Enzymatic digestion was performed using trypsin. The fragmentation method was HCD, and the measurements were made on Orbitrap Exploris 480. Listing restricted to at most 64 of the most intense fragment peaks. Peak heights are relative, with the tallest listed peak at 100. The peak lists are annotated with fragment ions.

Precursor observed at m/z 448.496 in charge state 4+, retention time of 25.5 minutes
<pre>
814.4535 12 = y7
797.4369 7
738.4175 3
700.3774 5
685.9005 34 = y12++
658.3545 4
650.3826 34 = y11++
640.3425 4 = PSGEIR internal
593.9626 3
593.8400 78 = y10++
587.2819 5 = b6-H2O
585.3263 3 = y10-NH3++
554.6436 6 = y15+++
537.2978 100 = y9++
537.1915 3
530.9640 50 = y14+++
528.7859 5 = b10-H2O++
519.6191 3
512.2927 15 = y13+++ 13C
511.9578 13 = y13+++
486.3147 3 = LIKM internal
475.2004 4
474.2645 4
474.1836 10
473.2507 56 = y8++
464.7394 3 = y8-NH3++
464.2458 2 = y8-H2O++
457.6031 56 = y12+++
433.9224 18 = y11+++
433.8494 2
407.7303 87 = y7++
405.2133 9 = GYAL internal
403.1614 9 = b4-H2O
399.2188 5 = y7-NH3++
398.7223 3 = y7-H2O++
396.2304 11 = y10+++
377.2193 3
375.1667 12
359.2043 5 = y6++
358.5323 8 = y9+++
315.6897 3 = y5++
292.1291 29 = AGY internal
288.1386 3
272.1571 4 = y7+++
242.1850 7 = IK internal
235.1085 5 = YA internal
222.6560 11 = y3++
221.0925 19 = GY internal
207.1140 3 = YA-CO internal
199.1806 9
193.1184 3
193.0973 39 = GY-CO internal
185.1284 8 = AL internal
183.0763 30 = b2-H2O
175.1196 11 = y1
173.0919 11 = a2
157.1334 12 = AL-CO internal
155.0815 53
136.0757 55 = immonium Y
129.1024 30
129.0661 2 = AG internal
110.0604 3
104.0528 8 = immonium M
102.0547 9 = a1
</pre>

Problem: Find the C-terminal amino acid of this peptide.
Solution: Arginine, i.e. R.

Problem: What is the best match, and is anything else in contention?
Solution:
#1 EAGYALIKMPSGEIRR (prob. 99%)

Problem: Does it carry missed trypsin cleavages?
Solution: 2 found, after K8 and R15.